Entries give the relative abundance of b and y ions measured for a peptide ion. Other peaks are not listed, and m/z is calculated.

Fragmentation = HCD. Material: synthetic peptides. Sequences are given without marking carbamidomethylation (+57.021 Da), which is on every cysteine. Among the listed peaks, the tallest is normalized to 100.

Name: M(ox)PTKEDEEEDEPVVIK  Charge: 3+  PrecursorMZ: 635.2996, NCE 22
147.113 30 y1
245.095 13 b2
260.197 30 y2
278.197 10 y5 2+
359.265 17 y3
359.657 8 b6 2+
400.232 8 y7 2+
424.179 13 b7 2+
464.753 13 y8 2+
488.700 62 b8 2+
529.274 13 y9 2+
553.221 95 b9 2+
555.386 100 y5
593.796 3 y10 2+
603.281 3 b5
610.735 68 b10 2+
651.309 5 y11 2+
675.256 63 b11 2+
684.429 41 y6
718.308 8 b6
723.782 6 b12 2+
773.317 24 b13 2+
779.878 8 y13 2+
799.456 94 y7
822.851 29 b14 2+
830.402 25 y14 2+
847.350 16 b7
878.928 44 y15 2+
928.499 44 y8
976.393 17 b8
1057.541 13 y9
1105.435 5 b9
1186.584 3 y10

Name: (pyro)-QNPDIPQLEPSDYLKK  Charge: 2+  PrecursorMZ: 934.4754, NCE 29
147.113 3 y1
275.208 4 y2
323.135 7 b3
388.292 2 y3
438.162 100 b4
551.246 9 b5
551.355 6 y4
610.830 1 y10 2+
659.356 50 y11 2+
666.382 1 y5
715.898 8 y12 2+
821.938 5 y14 2+
850.467 31 y7
889.441 1 b8
979.509 11 y8
1092.594 11 y9
1220.652 3 y10
1317.705 86 y11

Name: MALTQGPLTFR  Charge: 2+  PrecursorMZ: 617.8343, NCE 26
175.119 4 y1
203.085 55 b2
316.169 32 b3
322.187 8 y2
409.730 9 y7 2+
417.217 17 b4
423.235 9 y3
460.253 14 y8 2+
516.795 22 y9 2+
545.275 8 b5
552.314 4 y10 2+
602.297 4 b6
633.372 31 y5
690.393 100 y6
818.452 60 y7
913.481 1 b9
919.500 71 y8
1032.584 23 y9
1103.621 9 y10

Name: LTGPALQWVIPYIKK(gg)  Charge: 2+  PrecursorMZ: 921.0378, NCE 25
261.156 13 y1
389.251 21 y2
553.334 13 b6
681.393 9 b7
762.451 100 y5
785.461 14 y12 2+
813.972 26 y13 2+
864.496 9 y14 2+
867.472 15 b8
875.535 29 y6
966.541 18 b9
974.603 20 y7
1079.625 34 b10
1160.683 34 y8
1288.741 22 y9
1401.825 8 y10
1452.825 5 b13

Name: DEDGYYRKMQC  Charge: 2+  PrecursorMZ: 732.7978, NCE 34
179.048 83 y1
245.077 98 b2
307.107 23 y2
360.104 30 b3
417.125 29 b4
438.148 9 y3
443.207 8 y6 2+
524.739 11 y7 2+
553.250 100 y8 2+
566.242 15 y4
579.748 18 b9 2+
580.189 6 b5
610.763 53 y9 2+
643.777 21 b10 2+
675.284 30 y10 2+
722.344 32 y5
885.407 62 y6
899.353 12 b7
1027.448 27 b8
1048.470 18 y7
1105.492 41 y8
1158.488 18 b9
1220.519 39 y9
1286.547 8 b10